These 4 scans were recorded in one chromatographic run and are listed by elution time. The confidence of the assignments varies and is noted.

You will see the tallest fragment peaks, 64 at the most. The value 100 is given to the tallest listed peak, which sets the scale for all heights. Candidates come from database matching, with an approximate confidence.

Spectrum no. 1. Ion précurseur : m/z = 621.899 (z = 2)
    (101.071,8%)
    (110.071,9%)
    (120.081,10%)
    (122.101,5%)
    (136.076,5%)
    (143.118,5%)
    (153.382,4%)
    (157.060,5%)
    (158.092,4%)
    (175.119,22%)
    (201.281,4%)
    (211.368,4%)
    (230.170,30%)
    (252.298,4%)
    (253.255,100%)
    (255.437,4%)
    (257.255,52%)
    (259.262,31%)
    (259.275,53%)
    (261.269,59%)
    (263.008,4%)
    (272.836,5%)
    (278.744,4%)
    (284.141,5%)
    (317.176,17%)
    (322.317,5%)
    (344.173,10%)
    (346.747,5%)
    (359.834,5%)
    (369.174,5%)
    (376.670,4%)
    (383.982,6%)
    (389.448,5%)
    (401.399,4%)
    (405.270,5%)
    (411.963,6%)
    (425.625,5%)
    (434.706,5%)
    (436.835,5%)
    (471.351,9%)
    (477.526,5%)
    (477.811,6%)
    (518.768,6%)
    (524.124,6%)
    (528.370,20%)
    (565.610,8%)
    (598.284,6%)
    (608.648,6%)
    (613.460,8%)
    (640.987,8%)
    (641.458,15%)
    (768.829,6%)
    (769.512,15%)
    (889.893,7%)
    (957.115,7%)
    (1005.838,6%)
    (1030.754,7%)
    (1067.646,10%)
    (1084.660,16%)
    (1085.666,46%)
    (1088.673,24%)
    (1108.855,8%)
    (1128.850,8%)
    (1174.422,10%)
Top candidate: K[TMT6plex]LGIQIWR
Match confidence: about even, 60%
Runners-up: other (about even, 40%)
Observed mass: 1241.783 Da
Assignments:
175.119: y1
471.351: b2
528.370: b3
641.458: b4
769.512: b5
158.092: y1-NH3
344.173: y2-NH3
613.460: a4
101.071: Q immonium
230.170: cleaved tag

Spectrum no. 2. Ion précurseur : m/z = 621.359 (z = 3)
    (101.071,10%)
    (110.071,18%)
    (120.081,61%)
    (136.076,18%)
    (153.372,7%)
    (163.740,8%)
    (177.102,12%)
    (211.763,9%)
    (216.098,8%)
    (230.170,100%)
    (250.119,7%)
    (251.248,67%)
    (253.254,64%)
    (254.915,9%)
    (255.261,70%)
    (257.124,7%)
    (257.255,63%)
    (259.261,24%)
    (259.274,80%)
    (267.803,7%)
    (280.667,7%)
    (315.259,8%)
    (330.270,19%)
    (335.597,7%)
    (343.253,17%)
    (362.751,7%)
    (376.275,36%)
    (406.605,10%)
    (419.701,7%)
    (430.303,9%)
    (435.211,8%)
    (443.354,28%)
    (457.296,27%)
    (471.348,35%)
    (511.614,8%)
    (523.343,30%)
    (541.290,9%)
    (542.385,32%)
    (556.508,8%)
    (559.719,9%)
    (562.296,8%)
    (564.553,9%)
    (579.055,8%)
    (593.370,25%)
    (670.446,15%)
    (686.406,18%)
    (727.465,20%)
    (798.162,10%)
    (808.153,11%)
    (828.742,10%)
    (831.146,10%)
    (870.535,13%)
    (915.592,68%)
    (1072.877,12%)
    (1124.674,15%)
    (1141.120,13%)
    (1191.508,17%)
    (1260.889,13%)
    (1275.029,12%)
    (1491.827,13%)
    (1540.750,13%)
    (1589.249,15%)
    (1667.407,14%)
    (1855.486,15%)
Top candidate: K[TMT6plex]IAQGFSTNYFK[TMT6plex]
Match confidence: highly likely, 95%
Molecular formula: C82[13C]8H138N18[15N]2O22
Calculated mass: 1861.0504 Da
Observed mass: 1861.055 Da
Order not fixed by the main ion series: K1-I2, F6-N9
Assignments:
376.275: y1
523.343: y2
686.406: y3
471.348: b2
542.385: b3
670.446: b4
727.465: b5
330.270: a1
443.354: a2
257.124: int. AQG
101.071: Q immonium
120.081: F immonium
136.076: Y immonium
230.170: cleaved tag

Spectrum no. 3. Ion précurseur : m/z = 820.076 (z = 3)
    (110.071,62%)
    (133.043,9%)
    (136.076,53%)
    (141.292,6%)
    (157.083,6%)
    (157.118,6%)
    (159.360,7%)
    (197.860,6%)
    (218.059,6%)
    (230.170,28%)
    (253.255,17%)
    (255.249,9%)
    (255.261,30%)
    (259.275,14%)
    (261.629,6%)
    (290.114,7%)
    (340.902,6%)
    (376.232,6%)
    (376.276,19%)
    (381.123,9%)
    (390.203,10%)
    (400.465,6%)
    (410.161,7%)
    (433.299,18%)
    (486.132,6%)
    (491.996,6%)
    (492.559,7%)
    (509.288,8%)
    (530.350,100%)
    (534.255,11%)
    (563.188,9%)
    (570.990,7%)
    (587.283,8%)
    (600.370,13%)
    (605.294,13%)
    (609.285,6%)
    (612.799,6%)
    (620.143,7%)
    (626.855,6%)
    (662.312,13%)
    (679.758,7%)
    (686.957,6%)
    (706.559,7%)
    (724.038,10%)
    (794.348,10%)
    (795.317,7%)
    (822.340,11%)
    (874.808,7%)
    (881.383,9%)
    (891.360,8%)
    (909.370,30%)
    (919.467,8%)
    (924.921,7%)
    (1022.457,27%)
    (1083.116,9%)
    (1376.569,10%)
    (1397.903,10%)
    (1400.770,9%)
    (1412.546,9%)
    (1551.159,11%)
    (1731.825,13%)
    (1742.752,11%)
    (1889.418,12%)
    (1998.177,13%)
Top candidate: [TMT6plex]-C[Carbamidomethyl]GSAGC[Carbamidomethyl]SLYGC[Carbamidomethyl]YLLHPGK[TMT6plex]
Match confidence: almost certain, 99%
Molecular formula: C101[13C]8H170N26[15N]2O30S3
Calculated mass: 2457.2009 Da
Observed mass: 2457.206 Da
Order not fixed by the main ion series: G2-S3, Y9-H15
Assignments:
376.276: y1
433.299: y2
530.350: y3
390.203: b1
534.255: b3
605.294: b4
662.312: b5
822.340: b6
909.370: b7
1022.457: b8
587.283: b4-H2O
891.360: b7-H2O
794.348: a6
881.383: a7
218.059: int. GC[Carbamidomethyl]
381.123: int. YGC[Carbamidomethyl]
110.071: H immonium
133.043: C(cam) immonium
136.076: Y immonium
230.170: cleaved tag

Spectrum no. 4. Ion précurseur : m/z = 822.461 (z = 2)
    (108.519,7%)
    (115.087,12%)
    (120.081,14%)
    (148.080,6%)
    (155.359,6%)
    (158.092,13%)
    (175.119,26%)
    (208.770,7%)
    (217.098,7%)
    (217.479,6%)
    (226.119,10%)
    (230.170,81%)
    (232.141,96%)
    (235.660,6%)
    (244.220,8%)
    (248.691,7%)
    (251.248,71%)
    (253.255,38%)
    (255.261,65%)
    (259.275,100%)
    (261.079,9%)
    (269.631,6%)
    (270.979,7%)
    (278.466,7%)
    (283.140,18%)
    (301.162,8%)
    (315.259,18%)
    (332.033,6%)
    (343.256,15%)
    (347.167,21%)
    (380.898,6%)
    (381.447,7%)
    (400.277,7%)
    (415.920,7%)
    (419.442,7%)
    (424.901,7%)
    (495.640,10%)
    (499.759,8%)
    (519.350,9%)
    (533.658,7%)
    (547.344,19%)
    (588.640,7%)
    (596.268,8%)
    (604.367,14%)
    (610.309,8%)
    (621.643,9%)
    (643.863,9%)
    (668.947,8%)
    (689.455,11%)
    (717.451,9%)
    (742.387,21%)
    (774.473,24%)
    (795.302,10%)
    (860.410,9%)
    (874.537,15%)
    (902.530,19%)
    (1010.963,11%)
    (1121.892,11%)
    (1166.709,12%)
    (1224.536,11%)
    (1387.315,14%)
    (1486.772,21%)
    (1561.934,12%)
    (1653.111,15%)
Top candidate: [TMT6plex]-LGFGLGQPQGIN[Deamidated]GR
Match confidence: highly likely, 90%
Molecular formula: C70[13C]4H119N20[15N]O21
Calculated mass: 1642.8994 Da
Source protein: UPAR/Ly6 domain-containing protein (MGAL_10B074742, A0A8B6CRP3)
Observed mass: 1642.907 Da
Order not fixed by the main ion series: P8-I11
Assignments:
175.119: y1
232.141: y2
347.167: y3
742.387: y7
343.256: b1
400.277: b2
547.344: b3
604.367: b4
717.451: b5
774.473: b6
902.530: b7
158.092: y1-NH3
315.259: a1
519.350: a3
689.455: a5
874.537: a7
283.140: int. GQP
120.081: F immonium
230.170: cleaved tag

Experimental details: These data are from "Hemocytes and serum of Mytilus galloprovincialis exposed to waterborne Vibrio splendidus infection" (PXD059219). The biological source of the sample is Mytilus galloprovincialis. Mediterranean mussels were challenged with waterborne Vibrio splendidus for 24 hours and hemolymph proteomes were compared with unchallenged controls. Hemocytes and serum were analysed separately, each as a TMT 10-plex of 5 control and 5 infected pools, fractionated into 8 high-pH fractions. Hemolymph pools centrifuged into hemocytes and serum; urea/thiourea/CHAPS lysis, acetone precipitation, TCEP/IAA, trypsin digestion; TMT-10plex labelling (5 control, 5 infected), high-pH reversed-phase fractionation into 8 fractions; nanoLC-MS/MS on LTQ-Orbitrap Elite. Experimental condition: run type: fraction series; material: hemocytes; tmt mix: 5 control and 5 Vibrio splendidus infected pools; fraction: high pH fraction 7. Digestion enzyme: trypsin. MS used: LTQ Orbitrap Elite.